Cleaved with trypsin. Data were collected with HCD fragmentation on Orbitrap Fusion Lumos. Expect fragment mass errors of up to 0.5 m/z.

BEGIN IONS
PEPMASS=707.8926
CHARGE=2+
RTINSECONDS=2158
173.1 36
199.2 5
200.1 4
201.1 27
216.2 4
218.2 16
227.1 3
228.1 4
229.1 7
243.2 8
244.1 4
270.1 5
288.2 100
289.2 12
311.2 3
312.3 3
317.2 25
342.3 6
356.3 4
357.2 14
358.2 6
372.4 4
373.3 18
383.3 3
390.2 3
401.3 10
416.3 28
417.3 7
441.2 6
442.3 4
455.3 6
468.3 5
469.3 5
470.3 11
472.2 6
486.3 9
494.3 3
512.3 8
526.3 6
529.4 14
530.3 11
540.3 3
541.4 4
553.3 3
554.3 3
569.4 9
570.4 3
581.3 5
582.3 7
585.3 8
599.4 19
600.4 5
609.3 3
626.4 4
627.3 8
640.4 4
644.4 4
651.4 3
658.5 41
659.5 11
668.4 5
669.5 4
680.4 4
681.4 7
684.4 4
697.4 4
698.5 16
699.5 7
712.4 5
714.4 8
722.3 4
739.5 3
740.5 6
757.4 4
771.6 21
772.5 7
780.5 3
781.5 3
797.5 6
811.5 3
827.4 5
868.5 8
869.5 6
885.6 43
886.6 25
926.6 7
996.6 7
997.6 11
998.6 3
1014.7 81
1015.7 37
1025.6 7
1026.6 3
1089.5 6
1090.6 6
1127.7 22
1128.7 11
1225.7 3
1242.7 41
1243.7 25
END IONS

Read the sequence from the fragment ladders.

At charge 2+, a precursor m/z of 707.8926 gives a neutral mass of 1413.771 Da.

In the y series, reading runs from the C-terminus and begins at water plus a proton (19.018):
y2 218.2: +199.2 = a gap (could be A + K/Q, in either order)
y3 317.2: +99.0 = V
y4 416.3: +99.1 = V
y5 529.4: +113.1 = L/I
y6 658.5: +129.1 = E
y7 771.6: +113.1 = L/I
y8 885.6: +114.0 = N
y9 1014.7: +129.1 = E
y10 1127.7: +113.0 = L/I
y11 1242.7: +115.0 = D
The last y ion falls 172.1 short of MH+, which corresponds to a gap (could be A + T, or D + G, in either order)

In the b series, reading runs from the N-terminus and begins at a proton (1.007):
b2 173.1: +172.1 = a gap (could be A + T, or D + G, in either order)
b3 288.2: +115.1 = D
b4 401.3: +113.1 = L/I
b5 530.3: +129.0 = E
b6 644.4: +114.1 = N
b7 757.4: +113.0 = L/I

What the steps support is (172.1 Da)DLENLELVV(199.2 Da); they leave the rest open. Each L may be isoleucine.

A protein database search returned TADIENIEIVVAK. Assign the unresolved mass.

The gap of 172.1 is TA, calculated 172.085.
The gap of 199.2 is AK, calculated 199.132.
Total: 1413.772 Da calculated, 1413.771 Da from the precursor.

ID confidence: 99%
Peak labels: 288.2 = b3, 1014.7 = y9, 885.6 = y8, 658.5 = y6, 1242.7 = y11, 1015.7 = y9 M+1, 173.1 = b2, 416.3 = y4, 201.1 = y2-NH3, 317.2 = y3, 886.6 = y8 M+1, 1243.7 = y11 M+1, 1127.7 = y10, 771.6 = y7, 373.3 = a4, 218.2 = y2, 529.4 = y5, 1128.7 = y10 M+1, 997.6 = y9-NH3, 530.3 = b5, 659.5 = y6 M+1, 401.3 = b4, 627.3 = b6-NH3, 512.3 = b5-H2O, 772.5 = y7 M+1, 996.6 = y9-H2O, 417.3 = y4 M+1, 740.5 = b7-NH3, 270.1 = b3-H2O, 626.4 = b6-H2O, 757.4 = b7, 644.4 = b6, 640.4 = y6-H2O, 383.3 = b4-H2O, 739.5 = b7-H2O, 1225.7 = y11-NH3, 998.6 = y9-NH3 M+1